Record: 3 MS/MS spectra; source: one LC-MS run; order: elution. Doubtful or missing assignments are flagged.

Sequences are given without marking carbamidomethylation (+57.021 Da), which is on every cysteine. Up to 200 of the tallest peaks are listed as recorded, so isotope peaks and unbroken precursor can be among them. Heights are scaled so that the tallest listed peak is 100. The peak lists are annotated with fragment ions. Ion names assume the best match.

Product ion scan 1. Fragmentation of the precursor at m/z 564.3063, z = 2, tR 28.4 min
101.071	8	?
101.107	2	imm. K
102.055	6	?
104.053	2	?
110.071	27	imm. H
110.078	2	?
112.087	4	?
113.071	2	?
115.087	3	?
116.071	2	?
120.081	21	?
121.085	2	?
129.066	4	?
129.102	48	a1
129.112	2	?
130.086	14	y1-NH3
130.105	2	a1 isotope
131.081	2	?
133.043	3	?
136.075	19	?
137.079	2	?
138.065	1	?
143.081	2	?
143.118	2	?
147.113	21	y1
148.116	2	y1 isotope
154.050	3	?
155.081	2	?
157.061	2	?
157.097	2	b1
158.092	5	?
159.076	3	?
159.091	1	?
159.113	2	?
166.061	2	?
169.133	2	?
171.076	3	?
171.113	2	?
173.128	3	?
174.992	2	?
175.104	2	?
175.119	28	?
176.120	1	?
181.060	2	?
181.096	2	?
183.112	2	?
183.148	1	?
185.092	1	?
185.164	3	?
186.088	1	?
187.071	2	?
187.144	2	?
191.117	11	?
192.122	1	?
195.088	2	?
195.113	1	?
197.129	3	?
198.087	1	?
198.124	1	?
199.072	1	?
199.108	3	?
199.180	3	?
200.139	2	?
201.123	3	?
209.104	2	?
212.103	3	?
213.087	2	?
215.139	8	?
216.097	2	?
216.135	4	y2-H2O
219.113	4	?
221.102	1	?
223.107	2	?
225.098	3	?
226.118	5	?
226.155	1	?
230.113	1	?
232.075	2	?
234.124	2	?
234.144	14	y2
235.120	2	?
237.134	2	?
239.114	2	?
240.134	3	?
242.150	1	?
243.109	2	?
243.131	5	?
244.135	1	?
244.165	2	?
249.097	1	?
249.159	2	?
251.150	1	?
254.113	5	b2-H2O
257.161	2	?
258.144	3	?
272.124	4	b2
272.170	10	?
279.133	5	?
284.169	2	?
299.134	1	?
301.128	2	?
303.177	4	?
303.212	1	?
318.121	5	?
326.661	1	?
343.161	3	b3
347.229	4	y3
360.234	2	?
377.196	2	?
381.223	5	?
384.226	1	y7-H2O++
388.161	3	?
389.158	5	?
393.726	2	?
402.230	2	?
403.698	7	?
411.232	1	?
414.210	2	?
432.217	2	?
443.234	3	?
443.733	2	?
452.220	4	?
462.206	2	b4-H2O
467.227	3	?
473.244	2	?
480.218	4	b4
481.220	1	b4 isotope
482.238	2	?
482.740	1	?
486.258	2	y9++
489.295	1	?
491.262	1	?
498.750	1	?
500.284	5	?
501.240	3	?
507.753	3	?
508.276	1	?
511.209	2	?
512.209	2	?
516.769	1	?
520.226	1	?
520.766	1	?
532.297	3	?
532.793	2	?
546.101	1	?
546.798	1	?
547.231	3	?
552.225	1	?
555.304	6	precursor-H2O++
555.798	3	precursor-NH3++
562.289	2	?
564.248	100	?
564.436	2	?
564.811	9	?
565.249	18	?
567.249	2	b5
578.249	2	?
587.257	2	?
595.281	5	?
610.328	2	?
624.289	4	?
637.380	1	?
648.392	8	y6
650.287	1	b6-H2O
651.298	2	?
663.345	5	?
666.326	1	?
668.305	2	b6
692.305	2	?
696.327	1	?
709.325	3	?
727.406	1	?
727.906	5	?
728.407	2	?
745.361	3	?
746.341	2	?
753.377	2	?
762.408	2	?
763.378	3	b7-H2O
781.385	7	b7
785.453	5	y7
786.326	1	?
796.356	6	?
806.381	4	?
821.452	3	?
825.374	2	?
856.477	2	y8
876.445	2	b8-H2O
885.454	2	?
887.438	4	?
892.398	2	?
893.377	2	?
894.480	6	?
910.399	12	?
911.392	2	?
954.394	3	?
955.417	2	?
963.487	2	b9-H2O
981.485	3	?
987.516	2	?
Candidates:
- (fo)-KDAHSTLLSK - moderate
- K(fo)DAHSTLLSK - very low
Too few site-determining ions to place the modification firmly.
Protein match: Protein NipSnap homolog 1 (NIPSNAP1, Q9BPW8)

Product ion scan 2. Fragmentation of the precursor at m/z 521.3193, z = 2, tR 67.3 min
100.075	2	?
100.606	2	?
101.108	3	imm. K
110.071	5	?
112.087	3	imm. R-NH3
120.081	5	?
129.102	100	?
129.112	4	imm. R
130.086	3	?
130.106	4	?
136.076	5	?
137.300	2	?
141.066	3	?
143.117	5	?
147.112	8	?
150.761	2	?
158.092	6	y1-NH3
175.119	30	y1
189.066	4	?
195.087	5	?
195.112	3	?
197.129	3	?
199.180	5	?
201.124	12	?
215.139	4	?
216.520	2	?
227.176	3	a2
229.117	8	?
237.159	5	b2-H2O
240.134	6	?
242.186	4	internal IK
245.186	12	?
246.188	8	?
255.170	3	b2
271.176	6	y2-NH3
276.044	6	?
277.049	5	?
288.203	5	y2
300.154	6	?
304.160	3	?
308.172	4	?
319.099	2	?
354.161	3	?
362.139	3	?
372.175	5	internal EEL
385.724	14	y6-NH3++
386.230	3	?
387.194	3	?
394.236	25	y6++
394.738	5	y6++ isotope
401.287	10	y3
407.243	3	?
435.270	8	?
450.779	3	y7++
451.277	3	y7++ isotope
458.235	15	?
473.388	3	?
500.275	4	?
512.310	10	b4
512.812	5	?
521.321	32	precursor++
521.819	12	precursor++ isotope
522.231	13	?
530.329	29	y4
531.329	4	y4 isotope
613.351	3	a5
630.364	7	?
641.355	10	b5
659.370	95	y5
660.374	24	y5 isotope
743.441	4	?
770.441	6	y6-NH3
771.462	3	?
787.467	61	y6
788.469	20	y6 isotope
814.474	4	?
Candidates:
- (fo)-LIKEELIR - moderate
- (fo)-LLKEELLR - very low
The I/L forms fit the peaks equally well.

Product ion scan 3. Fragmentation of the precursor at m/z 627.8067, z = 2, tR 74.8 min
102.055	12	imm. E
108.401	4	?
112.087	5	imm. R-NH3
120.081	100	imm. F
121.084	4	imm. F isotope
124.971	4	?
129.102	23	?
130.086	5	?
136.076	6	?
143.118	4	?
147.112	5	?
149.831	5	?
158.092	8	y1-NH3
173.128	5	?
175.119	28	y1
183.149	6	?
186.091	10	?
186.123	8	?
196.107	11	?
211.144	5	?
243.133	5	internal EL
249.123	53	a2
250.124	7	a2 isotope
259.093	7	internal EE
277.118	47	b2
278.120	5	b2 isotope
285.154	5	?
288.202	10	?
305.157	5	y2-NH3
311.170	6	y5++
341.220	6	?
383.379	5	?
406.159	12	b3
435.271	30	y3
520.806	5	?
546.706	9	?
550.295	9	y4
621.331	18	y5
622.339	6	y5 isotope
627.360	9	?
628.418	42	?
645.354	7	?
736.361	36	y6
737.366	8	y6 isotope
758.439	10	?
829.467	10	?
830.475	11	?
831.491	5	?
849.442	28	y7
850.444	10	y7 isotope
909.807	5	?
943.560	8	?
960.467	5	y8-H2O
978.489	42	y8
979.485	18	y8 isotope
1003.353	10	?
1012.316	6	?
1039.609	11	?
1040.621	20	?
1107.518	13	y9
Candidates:
- FEELN(deam)ADLFR - very high
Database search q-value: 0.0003; Order not fixed by the main ion series: L8-F9

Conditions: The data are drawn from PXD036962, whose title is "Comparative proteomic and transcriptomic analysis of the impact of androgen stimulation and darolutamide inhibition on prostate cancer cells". Sample source (organism): Homo sapiens. VCaP cells lysed in 5% SDS, trypsin digestion (S-trap), high-pH reverse phase fractionation into 6 fractions, 2 h nanoLC-MS/MS on Q Exactive Plus, label-free quantification with MaxQuant. Conditions of this sample: strain: VCaP; material: prostate cancer cell line. Proteins were digested with trypsin. The peptide ions were fragmented by HCD; the mass spectrometer was Q Exactive Plus.